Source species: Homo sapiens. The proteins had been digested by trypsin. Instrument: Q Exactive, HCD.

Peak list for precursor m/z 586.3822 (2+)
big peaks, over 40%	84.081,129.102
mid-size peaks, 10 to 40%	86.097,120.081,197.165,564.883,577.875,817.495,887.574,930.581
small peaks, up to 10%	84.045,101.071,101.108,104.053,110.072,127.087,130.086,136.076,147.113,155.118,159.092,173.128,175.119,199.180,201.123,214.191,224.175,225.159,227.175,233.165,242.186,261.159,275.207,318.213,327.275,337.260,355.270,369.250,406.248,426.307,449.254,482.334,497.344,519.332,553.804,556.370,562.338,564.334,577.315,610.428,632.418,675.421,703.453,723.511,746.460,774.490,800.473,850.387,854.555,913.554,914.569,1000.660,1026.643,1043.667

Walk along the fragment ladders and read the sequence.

Precursor at m/z 586.3822 and 2+, hence neutral mass 1170.750 Da.

y series (read from the C-terminus; start 19.018, water plus a proton):
y1 147.113: +128.095 = K
y2 318.213: +171.100 = K(+43.01)
y3 449.254: +131.041 = M
y4 562.338: +113.084 = L/I
y5 675.421: +113.083 = L/I
y6 746.460: +71.039 = A
y7 817.495: +71.035 = A
y8 930.581: +113.086 = L/I
y9 1043.667: +113.086 = L/I
The last y ion falls 128.09 short of MH+, which corresponds to K

In the b series, reading runs from the N-terminus and begins at a proton (1.007):
b2 242.186: +241.179 = a gap (could be K + L/I, in either order)
b3 355.270: +113.084 = L/I
b4 426.307: +71.037 = A
b5 497.344: +71.037 = A
b6 610.428: +113.084 = L/I
b7 723.511: +113.083 = L/I
b8 854.555: +131.044 = M
Taking water and the last b ion from MH+ leaves 299.19 = an unread stretch

The spectrum matches KILAAIIMK(+43.01)K, whose calculated mass is 1170.752 Da. These steps cannot tell L from I.

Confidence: 90%
Peaks accounted for: immonium K-17 at 84.08, immonium L/I at 86.10, a1 at 101.11, immonium M at 104.05, y1-18 at 129.10, y1-17 at 130.09, y1 at 147.11, a2 at 214.19, b2-18 at 224.18, b2-17 at 225.16, b2 at 242.19, y2 at 318.21, a3 at 327.28, b3-18 at 337.26, b3 at 355.27, int. ILAA at 369.25, b4 at 426.31, y3 at 449.25, b5 at 497.34, y4 at 562.34, parent-17^2 at 577.88, b6 at 610.43, y5 at 675.42, b7 at 723.51, y6 at 746.46, y7-17 at 800.47, y7 at 817.50, b8 at 854.56, y8-17 at 913.55, y8 at 930.58, y9-17 at 1026.64, y9 at 1043.67